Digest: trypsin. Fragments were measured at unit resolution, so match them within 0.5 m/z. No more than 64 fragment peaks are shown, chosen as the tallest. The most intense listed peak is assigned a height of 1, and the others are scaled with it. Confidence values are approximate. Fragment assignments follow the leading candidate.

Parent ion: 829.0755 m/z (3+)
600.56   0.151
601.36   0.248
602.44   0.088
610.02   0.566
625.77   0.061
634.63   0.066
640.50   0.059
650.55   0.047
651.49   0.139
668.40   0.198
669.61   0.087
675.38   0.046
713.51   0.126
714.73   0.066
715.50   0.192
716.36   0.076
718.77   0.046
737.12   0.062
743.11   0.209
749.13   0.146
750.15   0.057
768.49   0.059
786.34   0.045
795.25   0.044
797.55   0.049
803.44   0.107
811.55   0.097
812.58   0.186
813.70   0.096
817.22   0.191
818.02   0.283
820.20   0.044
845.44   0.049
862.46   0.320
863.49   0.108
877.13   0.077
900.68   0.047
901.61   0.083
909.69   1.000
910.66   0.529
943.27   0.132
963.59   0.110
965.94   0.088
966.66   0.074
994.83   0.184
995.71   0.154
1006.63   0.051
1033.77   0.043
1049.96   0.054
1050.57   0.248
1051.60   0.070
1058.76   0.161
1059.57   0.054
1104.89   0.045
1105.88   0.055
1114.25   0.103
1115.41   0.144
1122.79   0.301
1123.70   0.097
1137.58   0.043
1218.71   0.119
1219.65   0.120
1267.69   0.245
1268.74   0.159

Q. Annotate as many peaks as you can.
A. 601.36 y5; 715.50 y6; 862.46 y7; 963.59 y8; 1050.57 y9; 1218.71 y11; 610.02 y11^2+; 675.38 y12^2+; 909.69 y17^2+; 965.94 y18^2+; 994.83 y19^2+; 1058.76 y20^2+; 1122.79 y21^2+; 668.40 b6; 1267.69 b12; 634.63 b12^2+; 812.58 b16^2+; 943.27 b18^2+; 845.44 y7-NH3; 803.44 b16-H2O^2+; 602.44 y5 isotope; 716.36 y6 isotope; 863.49 y7 isotope; 1051.60 y9 isotope; 1268.74 b12 isotope

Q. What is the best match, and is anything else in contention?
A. LQQQGIPAKGDMPASTFNPEAER - 99%